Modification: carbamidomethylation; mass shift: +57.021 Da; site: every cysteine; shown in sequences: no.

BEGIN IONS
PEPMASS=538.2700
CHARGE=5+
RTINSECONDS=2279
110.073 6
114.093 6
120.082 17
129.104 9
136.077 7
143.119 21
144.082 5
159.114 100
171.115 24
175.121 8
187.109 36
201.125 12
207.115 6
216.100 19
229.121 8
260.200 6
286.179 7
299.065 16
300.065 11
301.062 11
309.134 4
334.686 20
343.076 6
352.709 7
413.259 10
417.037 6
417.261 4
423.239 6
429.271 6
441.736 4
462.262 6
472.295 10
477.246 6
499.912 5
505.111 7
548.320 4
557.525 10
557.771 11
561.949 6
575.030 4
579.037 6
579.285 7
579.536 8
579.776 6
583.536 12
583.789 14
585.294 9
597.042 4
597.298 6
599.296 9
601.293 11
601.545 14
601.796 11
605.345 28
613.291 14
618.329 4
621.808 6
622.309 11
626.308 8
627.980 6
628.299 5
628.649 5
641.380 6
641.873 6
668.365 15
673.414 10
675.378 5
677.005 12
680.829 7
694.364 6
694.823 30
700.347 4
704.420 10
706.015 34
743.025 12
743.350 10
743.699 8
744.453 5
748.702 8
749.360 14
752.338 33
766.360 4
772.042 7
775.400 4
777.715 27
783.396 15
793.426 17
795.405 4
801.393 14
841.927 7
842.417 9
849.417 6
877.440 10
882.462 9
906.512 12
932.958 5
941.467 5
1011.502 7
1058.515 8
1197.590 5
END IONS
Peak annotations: 175.121: y1 +R | 417.261: y3 +NK | 668.365: y6 +GGH | 334.686: y6^2+ | 783.396: y7 +D | 882.462: y8 +V | 441.736: y8^2+ | 1011.502: y9 +E | 1197.590: y10 +W | 599.296: y10^2+ | 680.829: y11^2+ +Y | 749.360: y12^2+ +H | 499.912: y12^3+ | 841.927: y14^2+ +GK | 877.440: y15^2+ +A | 585.294: y15^3+ | 941.467: y16^2+ +Q | 627.980: y16^3+ | 677.005: y17^3+ +F | 1058.515: y18^2+ +S | 706.015: y18^3+ | 748.702: y19^3+ +Q | 777.715: y20^3+ +S | 801.393: y21^3+ +A | 187.109: b2 +SV | 286.179: b3 +V | 766.360: y7-NH3 | 932.958: y16-NH3^2+ | 159.114: a2 | 143.119: int VA-CO | 171.115: int VA | 201.125: int EV-CO | 216.100: int SQ | 229.121: int EV | 309.134: int GHN | 110.073: H immonium | 120.082: F immonium | 136.077: Y immonium
Plausible peptides:
1. SVVASQSFQAGKHYWEVDGGHNKR (99%)
Mods: none
Precursor mass error: +5.0 ppm
Share of listed intensity explained: 49%
Backbone bonds with an ion: 18 of 23
From protein: Butyrophilin-like protein 8 (BTNL8, Q6UX41)
Position in protein: 329-352
Protein's organism: Homo sapiens
Observed mass: 2686.314 Da

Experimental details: Species of origin: Homo sapiens. Digestion was done with trypsin. Fragmentation method: HCD.